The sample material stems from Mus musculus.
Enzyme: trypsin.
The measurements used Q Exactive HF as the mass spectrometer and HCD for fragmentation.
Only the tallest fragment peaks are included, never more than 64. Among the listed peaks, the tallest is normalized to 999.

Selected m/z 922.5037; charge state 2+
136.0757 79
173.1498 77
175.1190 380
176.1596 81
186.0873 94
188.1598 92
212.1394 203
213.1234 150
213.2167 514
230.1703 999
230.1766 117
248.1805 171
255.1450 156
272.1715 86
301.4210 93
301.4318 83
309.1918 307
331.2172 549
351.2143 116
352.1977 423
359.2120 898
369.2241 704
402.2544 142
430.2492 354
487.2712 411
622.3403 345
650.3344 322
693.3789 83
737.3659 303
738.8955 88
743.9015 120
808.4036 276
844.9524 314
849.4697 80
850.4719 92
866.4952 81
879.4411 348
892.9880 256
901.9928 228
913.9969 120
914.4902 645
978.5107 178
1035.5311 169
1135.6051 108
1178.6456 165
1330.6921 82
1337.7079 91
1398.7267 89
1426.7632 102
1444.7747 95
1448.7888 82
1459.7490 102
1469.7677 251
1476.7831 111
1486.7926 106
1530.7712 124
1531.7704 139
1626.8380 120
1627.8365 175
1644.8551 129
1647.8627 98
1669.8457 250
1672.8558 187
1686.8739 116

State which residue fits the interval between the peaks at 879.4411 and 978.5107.
With a residue mass of 99.0684, valine (V) matches the gap of 99.0696.

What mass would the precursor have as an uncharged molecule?
Take the m/z, subtract 1.00728, multiply what remains by 2, and you get 1842.993 Da.

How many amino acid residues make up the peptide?
The peptide is 16 residues long.

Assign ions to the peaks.
175.1190 is y1; 272.1715 is y2; 369.2241 is y3; 866.4952 is y8; 359.2120 is b1; 430.2492 is b2; 487.2712 is b3; 650.3344 is b4; 737.3659 is b5; 808.4036 is b6; 879.4411 is b7; 978.5107 is b8; 1035.5311 is b9; 255.1450 is y2-NH3; 351.2143 is y3-H2O; 352.1977 is y3-NH3; 693.3789 is y6-NH3; 849.4697 is y8-NH3; 331.2172 is a1; 402.2544 is a2; 622.3403 is a4; 913.9969 is parent-NH3++; 186.0873 is internal GQ; 136.0757 is immonium Y; 230.1703 is cleaved tag

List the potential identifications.
1. (tmt)-EAGYSAAVGVGQRPPR	99%

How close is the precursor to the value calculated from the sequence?
With a calculated m/z of 922.5024, the error comes to +1.4 ppm.

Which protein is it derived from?
IQ motif and SEC7 domain-containing protein 2 (Iqsec2, Q5DU25), residues 185 to 200.